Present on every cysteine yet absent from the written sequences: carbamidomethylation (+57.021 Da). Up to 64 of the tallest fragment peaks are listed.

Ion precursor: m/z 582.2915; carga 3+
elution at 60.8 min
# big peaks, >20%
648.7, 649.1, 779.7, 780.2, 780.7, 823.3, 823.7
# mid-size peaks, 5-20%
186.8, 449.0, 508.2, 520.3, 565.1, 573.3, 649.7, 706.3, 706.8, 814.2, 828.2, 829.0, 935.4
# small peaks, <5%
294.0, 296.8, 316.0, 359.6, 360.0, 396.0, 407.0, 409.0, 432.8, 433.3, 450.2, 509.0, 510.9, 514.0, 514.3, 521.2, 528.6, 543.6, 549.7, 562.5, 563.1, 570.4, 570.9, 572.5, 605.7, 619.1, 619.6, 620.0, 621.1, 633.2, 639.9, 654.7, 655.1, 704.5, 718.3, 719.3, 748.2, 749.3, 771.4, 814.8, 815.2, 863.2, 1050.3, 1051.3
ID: VSFDPNTHEPIVSFR (confident, 99%)
Chemical formula: C79H117N21O24; Monoisotopic mass: 1743.8580 Da; Precursor error: -3.1 ppm; Bond coverage: 8 of 14; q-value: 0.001
Identified fragments:
409.0,y3
508.2,y4
621.1,y5
718.3,y6
649.1,y11++
706.3,y12++
779.7,y13++
520.3,y13+++
823.7,y14++
186.8,b2
449.0,b4
316.0,b3-H2O
450.2,b4 13C
509.0,y4 13C
719.3,y6 13C

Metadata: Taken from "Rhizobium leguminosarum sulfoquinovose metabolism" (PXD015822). The sample originates from Rhizobium cf. leguminosarum. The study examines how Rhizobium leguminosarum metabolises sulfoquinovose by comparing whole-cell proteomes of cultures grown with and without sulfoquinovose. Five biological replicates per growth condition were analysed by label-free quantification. Conditions of this sample: material: whole cell lysate; treatment: sulfoquinovose. Protease for the digest: trypsin. Mass spectrometer: LTQ Orbitrap Elite. Fragmentation method: CID. MS2 resolution: low (0.5 m/z tolerance).